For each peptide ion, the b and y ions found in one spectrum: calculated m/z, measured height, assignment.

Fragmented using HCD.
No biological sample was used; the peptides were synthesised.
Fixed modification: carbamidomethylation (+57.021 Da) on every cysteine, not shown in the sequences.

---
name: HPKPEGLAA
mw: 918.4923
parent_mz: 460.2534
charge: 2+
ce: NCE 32
mz_values: [161.092, 235.119, 380.211, 415.730, 557.293, 646.331, 759.415, 782.441]
intensity_values: [999, 421, 197, 251, 410, 251, 467, 840]
ion: ["y2", "b2", "b7++", "b8++", "y6", "b6", "b7", "y8"]

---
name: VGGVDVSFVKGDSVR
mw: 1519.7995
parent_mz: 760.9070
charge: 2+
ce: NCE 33
mz_values: [157.097, 175.119, 214.119, 274.187, 313.187, 361.219, 380.719, 428.214, 454.253, 476.246, 497.769, 527.282, 533.268, 547.304, 604.817, 614.314, 654.351, 661.363, 673.851, 682.862, 711.373, 760.431, 860.451, 907.500, 988.546, 994.532, 1045.568, 1093.600, 1160.595, 1208.627, 1307.695, 1346.695, 1364.717, 1421.738]
intensity_values: [84, 137, 336, 22, 95, 334, 12, 457, 45, 39, 118, 55, 391, 189, 235, 27, 85, 465, 15, 197, 351, 582, 27, 365, 9, 999, 14, 255, 46, 422, 12, 7, 29, 28]
ion: ["b2", "y1", "b3", "y2", "b4", "y3", "y7++", "b5", "y8++", "y4", "y9++", "b6", "y5", "y10++", "y11++", "b7", "y12++", "y6", "b14++", "y13++", "y14++", "y7", "b9", "y8", "b10", "y9", "b11", "y10", "b12", "y11", "y12", "b14", "y13", "y14"]

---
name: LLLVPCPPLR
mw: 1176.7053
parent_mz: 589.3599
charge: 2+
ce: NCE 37
mz_values: [175.119, 227.175, 288.203, 321.673, 340.259, 370.200, 385.256, 419.734, 439.328, 482.309, 642.339, 739.392, 838.460, 951.544, 1064.629]
intensity_values: [45, 826, 3, 8, 226, 93, 13, 5, 7, 224, 47, 999, 129, 169, 8]
ion: ["y1", "b2", "y2", "y5++", "b3", "y6++", "y3", "y7++", "b4", "y4", "y5", "y6", "y7", "y8", "y9"]

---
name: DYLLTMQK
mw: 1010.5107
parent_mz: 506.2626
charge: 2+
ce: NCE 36
mz_values: [147.113, 275.171, 279.098, 392.182, 406.212, 507.260, 620.344, 733.428]
intensity_values: [164, 435, 999, 121, 468, 665, 653, 481]
ion: ["y1", "y2", "b2", "b3", "y3", "y4", "y5", "y6"]

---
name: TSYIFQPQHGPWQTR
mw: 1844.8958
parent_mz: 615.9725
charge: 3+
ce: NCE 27
mz_values: [175.119, 189.087, 276.167, 352.150, 441.222, 465.234, 553.778, 612.303, 617.807, 687.357, 691.342, 744.379, 747.884, 829.415, 872.931, 881.438, 1009.496, 1106.549, 1234.608]
intensity_values: [19, 225, 14, 165, 57, 58, 689, 10, 90, 50, 999, 168, 662, 826, 140, 94, 10, 248, 9]
ion: ["y1", "b2", "y2", "b3", "y7++", "b4", "y9++", "b5", "y10++", "y5", "y11++", "y6", "y12++", "y13++", "y14++", "y7", "y8", "y9", "y10"]

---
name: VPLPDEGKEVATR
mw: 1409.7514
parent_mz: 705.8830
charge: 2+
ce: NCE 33
mz_values: [175.119, 197.128, 276.167, 310.213, 347.204, 352.208, 380.719, 407.265, 445.241, 446.272, 502.754, 522.292, 551.280, 575.315, 607.822, 651.335, 656.349, 703.410, 760.431, 836.451, 889.474, 965.494, 1004.501, 1064.562, 1101.553, 1214.638, 1311.690]
intensity_values: [50, 405, 12, 92, 33, 3, 5, 9, 54, 54, 46, 11, 999, 58, 144, 6, 260, 24, 102, 3, 129, 4, 89, 4, 678, 146, 28]
ion: ["y1", "b2", "y2", "b3", "y3", "y6++", "y7++", "b4", "y8++", "y4", "y9++", "b5", "y10++", "y5", "y11++", "b6", "y12++", "y6", "y7", "b8", "y8", "b9", "y9", "b10", "y10", "y11", "y12"]

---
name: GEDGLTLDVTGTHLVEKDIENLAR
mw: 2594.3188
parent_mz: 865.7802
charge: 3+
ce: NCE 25
mz_values: [175.119, 187.071, 246.156, 302.098, 359.120, 359.240, 472.204, 473.283, 479.769, 544.291, 573.251, 593.825, 602.326, 648.807, 686.336, 705.349, 715.410, 718.896, 754.883, 769.420, 797.931, 801.362, 819.404, 830.437, 848.455, 883.452, 897.989, 900.431, 940.965, 955.503, 958.532, 997.507, 1001.479, 1012.045, 1062.568, 1087.574, 1119.110, 1147.621, 1186.643, 1205.135, 1299.727, 1409.691, 1436.786]
intensity_values: [21, 166, 7, 123, 134, 4, 317, 35, 26, 24, 159, 28, 30, 6, 106, 5, 45, 42, 5, 26, 165, 47, 5, 49, 338, 16, 249, 27, 15, 636, 26, 7, 11, 560, 999, 38, 65, 77, 25, 102, 9, 7, 9]
ion: ["y1", "b2", "y2", "b3", "b4", "y3", "b5", "y4", "y8++", "y9++", "b6", "y10++", "y5", "b13++", "b7", "b14++", "y6", "y12++", "b15++", "y13++", "y14++", "b8", "b16++", "y7", "y15++", "b17++", "y16++", "b9", "b18++", "y17++", "y8", "b19++", "b10", "y18++", "y19++", "y9", "y20++", "y21++", "y10", "y22++", "y11", "b14", "y12"]

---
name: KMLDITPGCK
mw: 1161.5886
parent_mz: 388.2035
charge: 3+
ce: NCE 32
mz_values: [147.113, 231.112, 260.143, 281.636, 307.143, 351.696, 364.165, 373.227, 461.218, 488.254, 562.265, 601.338]
intensity_values: [281, 346, 42, 12, 305, 18, 432, 123, 999, 427, 37, 304]
ion: ["y1", "y4++", "b2", "y5++", "y2", "b6++", "y3", "b3", "y4", "b4", "y5", "b5"]

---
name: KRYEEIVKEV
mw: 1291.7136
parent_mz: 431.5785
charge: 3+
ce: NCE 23
mz_values: [118.086, 237.650, 247.129, 289.158, 294.192, 353.680, 358.713, 375.224, 410.222, 459.756, 474.292, 523.803, 577.309, 582.817, 587.376, 588.325, 706.352, 716.419, 819.436, 918.504]
intensity_values: [546, 77, 136, 114, 186, 287, 49, 461, 379, 389, 999, 445, 77, 217, 354, 957, 282, 170, 183, 495]
ion: ["y1", "y4++", "y2", "b4++", "y5++", "b5++", "y6++", "y3", "b6++", "b7++", "y4", "b8++", "b4", "y9++", "y5", "b9++", "b5", "y6", "b6", "b7"]

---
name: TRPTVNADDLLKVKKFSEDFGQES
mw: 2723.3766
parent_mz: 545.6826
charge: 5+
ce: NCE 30
mz_values: [106.050, 235.092, 258.156, 278.166, 335.188, 355.209, 370.706, 456.257, 485.733, 542.275, 555.325, 669.368, 681.713, 712.399, 720.055, 740.405, 769.078, 776.446, 788.085, 821.428, 830.771, 855.432, 970.459, 1083.543, 1196.627]
intensity_values: [671, 75, 199, 77, 121, 16, 64, 999, 72, 35, 460, 204, 29, 104, 154, 48, 184, 34, 410, 55, 188, 51, 115, 58, 58]
ion: ["y1", "y2", "b2", "b5++", "b6++", "b3", "b7++", "b4", "b9++", "b10++", "b5", "b6", "b18+++", "b13++", "b19+++", "b7", "b20+++", "b14++", "b21+++", "y14++", "b22+++", "b8", "b9", "b10", "b11"]

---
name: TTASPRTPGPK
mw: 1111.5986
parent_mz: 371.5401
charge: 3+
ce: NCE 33
mz_values: [147.113, 203.103, 244.166, 301.187, 376.724, 398.240, 420.240, 455.759, 499.287, 506.283, 614.326, 655.389, 752.441, 839.473, 910.510]
intensity_values: [147, 197, 496, 149, 888, 356, 999, 940, 97, 558, 54, 105, 988, 499, 110]
ion: ["y1", "b2", "y2", "y3", "y7++", "y4", "y8++", "y9++", "y5", "y10++", "b6", "y6", "y7", "y8", "y9"]

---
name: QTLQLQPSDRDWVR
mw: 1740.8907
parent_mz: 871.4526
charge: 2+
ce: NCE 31
mz_values: [175.119, 230.114, 274.187, 343.198, 460.267, 471.256, 515.757, 575.294, 579.786, 584.340, 636.328, 700.357, 712.399, 731.395, 756.900, 807.423, 846.422, 1011.511, 1030.506, 1167.612, 1282.639, 1468.718, 1567.786]
intensity_values: [469, 96, 70, 127, 999, 126, 41, 128, 26, 105, 34, 31, 131, 520, 114, 102, 29, 84, 142, 28, 563, 25, 170]
ion: ["y1", "b2", "y2", "b3", "y3", "b4", "y8++", "y4", "y9++", "b5", "y10++", "y11++", "b6", "y5", "y12++", "y13++", "y6", "b9", "y8", "b10", "b11", "b12", "b13"]

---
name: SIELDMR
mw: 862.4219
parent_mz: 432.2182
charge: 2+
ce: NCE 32
mz_values: [175.119, 201.123, 306.159, 330.166, 388.702, 421.186, 534.270, 663.313, 776.397]
intensity_values: [121, 213, 943, 46, 5, 138, 217, 999, 11]
ion: ["y1", "b2", "y2", "b3", "y6++", "y3", "y4", "y5", "y6"]